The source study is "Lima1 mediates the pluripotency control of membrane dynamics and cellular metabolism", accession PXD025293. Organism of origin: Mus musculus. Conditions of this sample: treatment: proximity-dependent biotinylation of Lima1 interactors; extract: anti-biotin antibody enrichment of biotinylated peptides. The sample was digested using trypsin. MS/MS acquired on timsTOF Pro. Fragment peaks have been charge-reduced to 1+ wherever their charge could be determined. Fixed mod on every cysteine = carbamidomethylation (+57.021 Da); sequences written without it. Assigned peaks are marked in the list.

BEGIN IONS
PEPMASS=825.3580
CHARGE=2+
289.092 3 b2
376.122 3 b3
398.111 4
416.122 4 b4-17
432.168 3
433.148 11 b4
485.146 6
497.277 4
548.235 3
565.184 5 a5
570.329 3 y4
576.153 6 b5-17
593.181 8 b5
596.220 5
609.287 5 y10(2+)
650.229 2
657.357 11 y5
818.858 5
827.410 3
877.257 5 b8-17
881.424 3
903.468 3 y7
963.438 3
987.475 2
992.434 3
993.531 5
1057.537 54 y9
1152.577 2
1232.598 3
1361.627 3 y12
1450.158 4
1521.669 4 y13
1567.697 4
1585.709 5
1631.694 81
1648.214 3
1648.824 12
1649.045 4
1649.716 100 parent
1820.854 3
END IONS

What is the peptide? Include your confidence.
QCSGCPGM(ox)VSFYIK
Match probability: 0.99

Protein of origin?
Cystathionine gamma-lyase (Cth, Q8VCN5), residues 305 to 318.

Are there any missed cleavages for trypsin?
None present.

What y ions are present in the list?
y4, y5, y7, y9, y10, y12 and y13.